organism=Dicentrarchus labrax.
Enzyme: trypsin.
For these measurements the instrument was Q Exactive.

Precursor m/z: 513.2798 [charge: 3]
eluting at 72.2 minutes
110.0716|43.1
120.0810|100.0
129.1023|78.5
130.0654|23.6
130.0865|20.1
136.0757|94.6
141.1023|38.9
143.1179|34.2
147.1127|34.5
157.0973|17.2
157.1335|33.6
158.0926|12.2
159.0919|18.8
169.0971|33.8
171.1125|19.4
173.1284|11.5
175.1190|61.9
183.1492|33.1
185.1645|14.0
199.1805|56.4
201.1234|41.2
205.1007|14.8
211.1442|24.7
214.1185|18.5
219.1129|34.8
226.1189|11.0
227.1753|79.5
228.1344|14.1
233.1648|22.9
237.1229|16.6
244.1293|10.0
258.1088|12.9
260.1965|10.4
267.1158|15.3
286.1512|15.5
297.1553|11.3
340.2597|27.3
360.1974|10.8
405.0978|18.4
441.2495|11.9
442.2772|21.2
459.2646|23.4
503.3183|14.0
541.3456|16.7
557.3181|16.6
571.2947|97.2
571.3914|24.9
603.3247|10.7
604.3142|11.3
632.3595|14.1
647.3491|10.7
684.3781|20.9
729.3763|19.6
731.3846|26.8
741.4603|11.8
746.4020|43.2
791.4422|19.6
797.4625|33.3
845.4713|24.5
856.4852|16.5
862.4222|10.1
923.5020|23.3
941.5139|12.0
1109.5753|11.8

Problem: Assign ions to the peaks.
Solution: [(120.08, "imm. F"), (129.10, "y1-H2O"), (130.09, "y1-NH3"), (136.08, "imm. Y"), (141.10, "a2"), (147.11, "y1"), (169.10, "b2"), (260.20, "y2"), (503.32, "y4"), (632.36, "y5"), (729.38, "y6-NH3"), (746.40, "y6"), (845.47, "y7"), (1109.58, "y9")]

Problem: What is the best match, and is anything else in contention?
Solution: APLFTYVNEDKLK 0.99

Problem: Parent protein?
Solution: Uridylate-specific endoribonuclease (LOC127364813, A0A8C4IVQ0), residues 56 to 68.

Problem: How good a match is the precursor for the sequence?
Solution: The calculated m/z is 513.2802, so the error is -0.8 ppm.

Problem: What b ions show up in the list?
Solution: b2.

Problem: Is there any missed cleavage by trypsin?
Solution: Missed cleavages: 1; C-terminal to K11.